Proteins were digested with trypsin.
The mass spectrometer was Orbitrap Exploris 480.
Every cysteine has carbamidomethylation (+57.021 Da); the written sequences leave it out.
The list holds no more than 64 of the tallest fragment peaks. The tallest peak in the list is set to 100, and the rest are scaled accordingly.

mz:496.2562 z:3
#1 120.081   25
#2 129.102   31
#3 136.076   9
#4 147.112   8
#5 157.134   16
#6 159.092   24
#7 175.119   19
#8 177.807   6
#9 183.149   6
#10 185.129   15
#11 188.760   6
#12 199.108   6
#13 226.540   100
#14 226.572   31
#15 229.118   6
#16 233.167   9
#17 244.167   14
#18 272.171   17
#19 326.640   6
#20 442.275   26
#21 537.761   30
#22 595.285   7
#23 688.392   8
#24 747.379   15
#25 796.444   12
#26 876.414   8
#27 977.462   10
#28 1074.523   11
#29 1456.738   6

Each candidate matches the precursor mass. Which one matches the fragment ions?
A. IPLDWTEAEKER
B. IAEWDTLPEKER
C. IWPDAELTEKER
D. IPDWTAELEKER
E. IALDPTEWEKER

Answer: E, IALDPTEWEKER.

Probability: 0.99
Interpreted peaks:
175.119: y(1)+ +R
747.379: y(5)+
876.414: y(6)+ +E
977.462: y(7)+ +T
1074.523: y(8)+ +P
537.761: y(8)++
595.285: y(9)++ +D
185.129: b(2)+ +IA
157.134: a(2)+
159.092: W immonium